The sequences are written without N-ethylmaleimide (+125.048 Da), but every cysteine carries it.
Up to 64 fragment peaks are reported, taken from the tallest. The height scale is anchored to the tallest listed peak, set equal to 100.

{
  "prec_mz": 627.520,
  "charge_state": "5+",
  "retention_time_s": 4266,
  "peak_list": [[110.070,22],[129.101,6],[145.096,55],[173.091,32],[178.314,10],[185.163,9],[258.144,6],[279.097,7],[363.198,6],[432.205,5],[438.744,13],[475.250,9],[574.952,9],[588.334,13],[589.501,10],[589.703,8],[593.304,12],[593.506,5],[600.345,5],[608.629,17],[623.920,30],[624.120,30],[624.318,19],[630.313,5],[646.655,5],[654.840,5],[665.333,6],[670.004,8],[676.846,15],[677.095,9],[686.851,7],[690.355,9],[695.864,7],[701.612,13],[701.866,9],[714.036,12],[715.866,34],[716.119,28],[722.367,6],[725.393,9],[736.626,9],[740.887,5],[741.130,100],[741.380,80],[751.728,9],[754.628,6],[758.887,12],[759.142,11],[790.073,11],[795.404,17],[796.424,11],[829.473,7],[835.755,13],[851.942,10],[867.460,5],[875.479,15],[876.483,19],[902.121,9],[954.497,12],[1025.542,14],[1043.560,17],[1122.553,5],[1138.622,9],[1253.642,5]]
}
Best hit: TATGVAQHDIASAAHLAQHDIASAAHLAQEK
How sure: high
Calculated mass: 3132.5701 Da
Peak assignments:
110.070 → imm(H)
129.101 → y1-18
145.096 → a2
173.091 → b2
258.144 → y2-18
363.198 → y6(2+)
432.205 → b9-18(2+)
475.250 → y4
588.334 → y5
623.920 → parent-18(5+)
624.120 → parent-17(5+)
624.318 → parent-17(5+) iso1
686.851 → y13-18(2+)
690.355 → y20(3+)
695.864 → y13(2+)
714.036 → y21(3+)
725.393 → y6
751.728 → y22(3+)
790.073 → y23(3+)
795.404 → y15(2+)
796.424 → y7
835.755 → y24(3+)
851.942 → y16(2+)
867.460 → y8
902.121 → y26(3+)
954.497 → y9
1025.542 → y10
1138.622 → y11
1253.642 → y12

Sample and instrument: The study's record names Yarrowia lipolytica and Rhodotorula toruloides. Conditions of this sample: strain: IFO0880; material: cells; method: label-free data-dependent acquisition, Orbitrap Fusion Lumos. The proteins underwent trypsin digestion. Fragmentation | HCD.